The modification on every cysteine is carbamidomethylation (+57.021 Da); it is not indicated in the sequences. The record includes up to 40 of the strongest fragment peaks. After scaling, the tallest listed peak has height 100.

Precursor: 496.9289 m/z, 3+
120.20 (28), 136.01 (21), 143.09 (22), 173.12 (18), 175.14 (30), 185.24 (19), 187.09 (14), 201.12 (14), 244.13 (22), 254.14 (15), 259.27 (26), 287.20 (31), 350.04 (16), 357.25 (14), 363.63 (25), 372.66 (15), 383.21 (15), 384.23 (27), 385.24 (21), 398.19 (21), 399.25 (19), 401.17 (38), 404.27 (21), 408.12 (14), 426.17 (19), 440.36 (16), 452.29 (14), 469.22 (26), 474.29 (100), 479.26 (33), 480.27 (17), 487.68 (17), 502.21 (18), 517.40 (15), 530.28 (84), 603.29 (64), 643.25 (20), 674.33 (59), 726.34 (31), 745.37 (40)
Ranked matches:
1. (+26)-FLNELTAAEGLER (85%)
Mods: an acetaldehyde adduct on the N-terminus
Precursor mass error: +1.9 ppm
Matched intensity: 59%
Order not shown by the fragments: F1-L2, G10-E12
Ions assigned: y1 (175.14) | y4 (474.29) | y5 (603.29) | y6 (674.33) | y7 (745.37) | b2 (287.20) | b3 (401.17) | b4 (530.28) | b5 (643.25) | b6 2+ (372.66) | b7 2+ (408.12) | b3-H2O (383.21) | b3-NH3 (384.23) | b6-H2O (726.34) | a2 (259.27) | a4 (502.21) | imm F (120.20)

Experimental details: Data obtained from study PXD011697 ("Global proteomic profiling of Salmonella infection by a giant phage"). Taxonomy: Salmonella phage SPN3US. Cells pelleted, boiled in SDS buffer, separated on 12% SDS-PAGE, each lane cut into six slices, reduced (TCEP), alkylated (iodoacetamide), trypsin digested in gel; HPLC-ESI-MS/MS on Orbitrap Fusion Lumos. Recorded for this sample: material: cells; medium: M9CA medium with glucose. Protease used: trypsin. Measured on Orbitrap Fusion Lumos. The fragment scans are low resolution (about ±0.5 m/z).